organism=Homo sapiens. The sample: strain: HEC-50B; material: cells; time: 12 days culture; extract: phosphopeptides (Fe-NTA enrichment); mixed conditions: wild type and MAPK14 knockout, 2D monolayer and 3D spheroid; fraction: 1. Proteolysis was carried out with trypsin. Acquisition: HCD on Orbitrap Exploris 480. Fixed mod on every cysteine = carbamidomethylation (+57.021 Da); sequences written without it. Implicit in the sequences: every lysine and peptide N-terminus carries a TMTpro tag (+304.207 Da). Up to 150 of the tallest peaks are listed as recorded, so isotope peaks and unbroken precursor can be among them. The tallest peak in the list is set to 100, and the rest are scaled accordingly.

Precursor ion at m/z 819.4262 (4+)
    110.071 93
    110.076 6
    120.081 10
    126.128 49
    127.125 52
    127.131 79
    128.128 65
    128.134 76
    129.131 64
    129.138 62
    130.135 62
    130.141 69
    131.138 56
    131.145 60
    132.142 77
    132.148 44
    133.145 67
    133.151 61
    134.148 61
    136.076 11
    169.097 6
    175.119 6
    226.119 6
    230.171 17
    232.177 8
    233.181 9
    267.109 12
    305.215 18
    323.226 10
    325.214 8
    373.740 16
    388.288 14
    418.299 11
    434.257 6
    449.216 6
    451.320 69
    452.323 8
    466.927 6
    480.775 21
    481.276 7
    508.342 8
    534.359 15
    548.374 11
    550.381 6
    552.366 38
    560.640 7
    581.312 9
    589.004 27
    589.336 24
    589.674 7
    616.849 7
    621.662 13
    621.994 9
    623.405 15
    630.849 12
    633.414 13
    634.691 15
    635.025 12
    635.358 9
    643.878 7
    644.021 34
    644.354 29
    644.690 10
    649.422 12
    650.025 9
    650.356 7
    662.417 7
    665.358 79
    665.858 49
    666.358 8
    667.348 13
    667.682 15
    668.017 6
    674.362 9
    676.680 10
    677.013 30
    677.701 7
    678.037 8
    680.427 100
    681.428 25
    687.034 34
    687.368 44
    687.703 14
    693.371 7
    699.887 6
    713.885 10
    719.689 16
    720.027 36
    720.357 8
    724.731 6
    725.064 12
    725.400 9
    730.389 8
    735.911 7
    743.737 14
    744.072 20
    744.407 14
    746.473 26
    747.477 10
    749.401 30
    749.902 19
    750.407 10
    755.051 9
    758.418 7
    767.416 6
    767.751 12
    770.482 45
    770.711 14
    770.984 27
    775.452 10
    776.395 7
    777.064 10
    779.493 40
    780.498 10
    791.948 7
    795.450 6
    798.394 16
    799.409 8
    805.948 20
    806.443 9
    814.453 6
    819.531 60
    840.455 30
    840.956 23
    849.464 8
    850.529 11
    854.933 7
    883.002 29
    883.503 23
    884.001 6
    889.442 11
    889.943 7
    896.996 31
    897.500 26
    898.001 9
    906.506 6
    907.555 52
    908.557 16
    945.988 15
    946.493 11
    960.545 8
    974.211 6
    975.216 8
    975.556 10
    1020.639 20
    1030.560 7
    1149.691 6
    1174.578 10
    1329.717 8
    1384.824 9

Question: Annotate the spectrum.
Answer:
ion	m/z
y1 +K	451.320
y2 +T	552.366
y3 +A	623.405
y4 +G	680.427
y5 +V	779.493
y6 +A	850.529
y7 +G	907.555
y8 +I	1020.639
y9 +E	1149.691
y10(2+) +H	643.878
y13(2+) +IS[Phospho]I	840.455
y13(3+)	560.640
b6	960.545
b6(2+)	480.775
b8(2+) +SN	581.312
b9(2+) +V	630.849
b12(2+) +S[Phospho]PA	798.394
b13(2+) +I	854.933
y2-18	534.359
y4-18	662.417
b7-17	1030.560
b10-98	1329.717
b10-98(2+)	665.358
b11-98(2+)	713.885
b12-98(2+)	749.401
b13-98(2+)	805.948
b14-98(2+)	889.442
b15-98(2+)	945.988
int PA	169.097
int HE	267.109
Imm-H	110.071
cleaved tag	305.215
reporter	126.128
reporter	127.125
reporter	127.131
reporter	128.128
reporter	128.134
reporter	129.131
reporter	129.138
reporter	130.135
reporter	130.141
reporter	131.138
reporter	131.145
reporter	132.142
reporter	132.148
reporter	133.145
reporter	133.151
reporter	134.148
y1+i	452.323
b6(2+)+i	481.276
b10-98(2+)+i	665.858
b10-98(2+)+2i	666.358
y4+i	681.428
b12-98(2+)+i	749.902
b12-98(2+)+2i	750.407
y5+i	780.498
b13-98(2+)+i	806.443
y13(2+)+i	840.956
b14-98(2+)+i	889.943
y7+i	908.557
b15-98(2+)+i	946.493

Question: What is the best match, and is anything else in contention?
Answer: {"SVRPTDSNVS[Phospho]PAIS[Phospho]IHEIGAVGATK": "confident"}